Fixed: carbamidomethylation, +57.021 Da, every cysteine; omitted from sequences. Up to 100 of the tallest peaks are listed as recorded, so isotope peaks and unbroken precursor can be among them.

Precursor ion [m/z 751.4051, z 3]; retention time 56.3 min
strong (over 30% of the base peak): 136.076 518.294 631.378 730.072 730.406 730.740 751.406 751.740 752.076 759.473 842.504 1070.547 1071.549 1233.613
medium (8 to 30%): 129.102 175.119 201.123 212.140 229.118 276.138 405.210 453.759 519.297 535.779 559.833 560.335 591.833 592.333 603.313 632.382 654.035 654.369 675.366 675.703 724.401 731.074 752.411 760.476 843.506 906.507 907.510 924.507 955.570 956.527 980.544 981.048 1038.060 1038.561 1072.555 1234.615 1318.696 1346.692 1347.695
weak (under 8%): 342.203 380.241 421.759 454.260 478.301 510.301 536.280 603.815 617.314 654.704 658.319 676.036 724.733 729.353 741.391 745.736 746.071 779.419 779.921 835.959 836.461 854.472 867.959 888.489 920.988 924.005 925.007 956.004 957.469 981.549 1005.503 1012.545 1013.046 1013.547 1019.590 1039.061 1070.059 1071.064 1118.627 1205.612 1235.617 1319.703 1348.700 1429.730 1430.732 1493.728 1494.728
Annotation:
175.119 → y1 +R
405.210 → y3 +TE
518.294 → y4 +L
631.378 → y5 +I
759.473 → y6 +K
380.241 → y6^2
906.507 → y7 +M(+15.99)
453.759 → y7^2
1019.590 → y8 +L
510.301 → y8^2
591.833 → y9^2 +Y
956.004 → y16^2
1012.545 → y17^2 +L
675.366 → y17^3
1070.059 → y18^2 +D
229.118 → b2 +LD
342.203 → b3 +L
741.391 → b7
854.472 → b8 +L
1070.547 → b10 +TD
535.779 → b10^2
1233.613 → b11 +Y
617.314 → b11^2
1346.692 → b12 +L
1493.728 → b13 +M(+15.99)
867.959 → b15^2 +KI
421.759 → y7-CH4SO^2
478.301 → y8-CH4SO^2
559.833 → y9-CH4SO^2
924.005 → y16-CH4SO^2
980.544 → y17-CH4SO^2
1038.060 → y18-CH4SO^2
836.461 → b8-H2O
1429.730 → b13-CH4SO
201.123 → a2
1205.612 → a11
1318.696 → a12
730.072 → prec-CH4SO^3
745.736 → prec-NH3^3
751.406 → prec^3
276.138 → internal M(+15.99)K
136.076 → Y immonium
454.260 → y7^2+i
519.297 → y4+i
536.280 → b10^2+i
560.335 → y9-CH4SO^2+i
592.333 → y9^2+i
632.382 → y5+i
675.703 → y17^3+i
676.036 → y17^3+2i
730.406 → prec-CH4SO^3+i
730.740 → prec-CH4SO^3+2i
731.074 → prec-CH4SO^3+3i
746.071 → prec-NH3^3+i
751.740 → prec^3+i
752.076 → prec^3+2i
752.411 → prec^3+3i
760.476 → y6+i
907.510 → y7+i
924.507 → y16-CH4SO^2+i
925.007 → y16-CH4SO^2+2i
981.048 → y17-CH4SO^2+i
981.549 → y17-CH4SO^2+2i
1013.046 → y17^2+i
1013.547 → y17^2+2i
1038.561 → y18-CH4SO^2+i
1039.061 → y18-CH4SO^2+2i
1071.549 → b10+i
1072.555 → b10+2i
1234.615 → b11+i
1235.617 → b11+2i
1319.703 → a12+i
1347.695 → b12+i
1348.700 → b12+2i
1430.732 → b13-CH4SO+i
1494.728 → b13+i
Top hit: LDLAGRDLTDYLM(+15.99)KILTER
Confidence in the match: 99%
Chemical formula: C98H166N26O32S | Theoretical neutral mass: 2251.1882 Da | Bonds covered: 13 of 18 | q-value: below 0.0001 | Measured neutral mass: 2251.193 Da

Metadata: Material from Homo sapiens was analysed. Conditions of this sample: strain: HEK293T; material: cells; genotype: overexpression of Flag-tagged Amuc_2172; treatment: bait: Flag-Amuc_2172; extract: anti-Flag immunoprecipitation. Protein digestion was performed with trypsin. Instrument: Orbitrap Fusion Lumos; fragmentation: HCD.